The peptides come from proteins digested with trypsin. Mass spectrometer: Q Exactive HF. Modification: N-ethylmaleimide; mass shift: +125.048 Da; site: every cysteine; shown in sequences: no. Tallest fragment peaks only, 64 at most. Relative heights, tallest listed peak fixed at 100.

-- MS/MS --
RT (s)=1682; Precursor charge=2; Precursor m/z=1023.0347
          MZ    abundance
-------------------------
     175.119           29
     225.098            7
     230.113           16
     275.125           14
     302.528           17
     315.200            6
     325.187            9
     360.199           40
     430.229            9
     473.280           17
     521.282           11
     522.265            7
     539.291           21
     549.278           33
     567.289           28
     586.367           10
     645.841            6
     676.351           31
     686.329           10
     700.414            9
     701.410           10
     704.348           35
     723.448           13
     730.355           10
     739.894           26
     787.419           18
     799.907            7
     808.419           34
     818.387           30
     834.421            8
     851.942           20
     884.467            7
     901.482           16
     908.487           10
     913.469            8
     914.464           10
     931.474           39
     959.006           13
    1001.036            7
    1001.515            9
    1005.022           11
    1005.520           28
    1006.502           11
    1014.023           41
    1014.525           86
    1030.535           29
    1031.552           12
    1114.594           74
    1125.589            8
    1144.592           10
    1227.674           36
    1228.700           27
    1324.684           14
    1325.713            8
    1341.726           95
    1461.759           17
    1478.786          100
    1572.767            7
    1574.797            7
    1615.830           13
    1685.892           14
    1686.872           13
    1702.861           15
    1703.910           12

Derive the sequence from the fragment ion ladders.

The precursor ion at m/z 1023.0347 carries charge 2+, so its neutral mass is 2044.055 Da.

Reading from the C-terminal end, the y series starts at water plus a proton (19.018):
y1 175.119: +156.101 = R
y3 360.199: +185.080 = a gap that may be A + N, or G + Q (this step gives no order)
y4 473.280: +113.081 = L/I
y5 586.367: +113.087 = L/I
y6 700.414: +114.047 = N
y8 901.482: +201.068 = a gap that may be N + S (this step gives no order)
y10 1114.594: +213.112 = a gap that may be G + R, or N + V (this step gives no order)
y11 1227.674: +113.080 = L/I
y12 1341.726: +114.052 = N
y13 1478.786: +137.060 = H
y14 1615.830: +137.044 = H
y15 1702.861: +87.031 = S
From the last y ion up to MH+: 342.20 = an unresolved gap

b series, read from the N-terminus, beginning at a proton (1.007):
b ion 230.113: +229.106 = a gap that may be Q + T (this step gives no order)
b ion 430.229: +200.116 = a gap that may be L/I + S, or T + V (this step gives no order)
b ion 567.289: +137.060 = H
b ion 704.348: +137.059 = H
b ion 818.387: +114.039 = N
b ion 931.474: +113.087 = L/I
b ion 1030.535: +99.061 = V
b ion 1144.592: +114.057 = N
b ion 1685.892: +541.300 = an unresolved gap
Between the last b ion and the whole peptide (MH+ - H2O): 341.16 = a gap that may be C(+125.05) + L/I (this step gives no order)

b 230.113 plus y 1702.861 differs from the neutral mass plus two protons by 113.10 = L/I

The steps fix <gap 229.106>LSHHNLVN<gap 201.068>NLL<gap 185.080>R, where a mass stands for residues that they leave open. Mass does not tell L from I, so L stands for either.

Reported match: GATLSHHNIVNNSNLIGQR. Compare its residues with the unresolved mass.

Gap 229.106 -> GAT (229.106)
Gap 201.068 -> NS (201.075)
Gap 185.080 -> GQ (185.080)
Peptide mass: 2044.056 Da (calculated).

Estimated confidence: 99%
Peak assignments: y1+ = 175.119 | y3+ = 360.199 | y4+ = 473.280 | y5+ = 586.367 | y6+ = 700.414 | y8+ = 901.482 | y10+ = 1114.594 | y11+ = 1227.674 | y12+ = 1341.726 | y13+ = 1478.786 | y13++ = 739.894 | y14+ = 1615.830 | y14++ = 808.419 | y15+ = 1702.861 | y15++ = 851.942 | y16++ = 908.487 | y17++ = 959.006 | b3+ = 230.113 | b5+ = 430.229 | b6+ = 567.289 | b7+ = 704.348 | b8+ = 818.387 | b9+ = 931.474 | b10+ = 1030.535 | b11+ = 1144.592 | b14++ = 730.355 | b15+ = 1572.767 | b16+ = 1685.892 | y8-NH3+ = 884.467 | y12-NH3+ = 1324.684 | y13-NH3+ = 1461.759 | y14-NH3++ = 799.907 | b4-H2O+ = 325.187 | b6-H2O+ = 549.278 | b7-H2O+ = 686.329 | b9-H2O+ = 913.469 | b9-NH3+ = 914.464 | b16-H2O++ = 834.421 | a6+ = 539.291 | a7+ = 676.351 | parent-H2O++ = 1014.023 | parent-NH3++ = 1014.525 | int(SH) = 225.098 | int(HH) = 275.125